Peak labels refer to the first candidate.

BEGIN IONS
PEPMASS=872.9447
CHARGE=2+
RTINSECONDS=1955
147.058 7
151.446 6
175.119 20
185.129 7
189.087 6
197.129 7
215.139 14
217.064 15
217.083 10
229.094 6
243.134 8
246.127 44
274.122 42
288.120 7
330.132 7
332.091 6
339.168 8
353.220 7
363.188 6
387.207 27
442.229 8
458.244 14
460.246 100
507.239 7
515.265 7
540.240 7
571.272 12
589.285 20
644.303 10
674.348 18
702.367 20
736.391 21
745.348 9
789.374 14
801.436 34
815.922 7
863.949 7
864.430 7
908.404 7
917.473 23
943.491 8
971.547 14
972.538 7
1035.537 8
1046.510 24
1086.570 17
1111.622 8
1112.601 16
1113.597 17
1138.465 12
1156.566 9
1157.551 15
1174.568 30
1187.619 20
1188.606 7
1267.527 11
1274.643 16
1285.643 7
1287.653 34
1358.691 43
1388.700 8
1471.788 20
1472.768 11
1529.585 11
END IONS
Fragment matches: {"175.119": "y1", "674.348": "y6", "789.374": "y7", "917.473": "y8", "1046.510": "y9", "1174.568": "y10", "1287.653": "y11", "1358.691": "y12", "1471.788": "y13", "736.391": "y13^2", "274.122": "b2", "387.207": "b3", "458.244": "b4", "1285.643": "b11", "1156.566": "y10-H2O", "1157.551": "y10-NH3", "147.058": "a1", "246.127": "a2", "863.949": "precursor-H2O^2", "864.430": "precursor-NH3^2", "185.129": "internal-IA", "330.132": "internal-DVD", "442.229": "internal-ALQE"}
Best hit: C(pam)VIALQEKDVDGLDR [moderate]
Neutral mass: 1743.875 Da

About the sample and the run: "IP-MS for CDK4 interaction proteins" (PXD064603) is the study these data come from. The sample originates from Homo sapiens. Conditions of this sample: strain: HEK-293T; material: cells; genotype: Flag-CDK4 overexpression; treatment: anti-Flag immunoprecipitation; time: 48 h after transfection; extract: Flag M2-agarose pull-down, SDS-PAGE. The digest was prepared with trypsin. Setup: Orbitrap Fusion Lumos, HCD.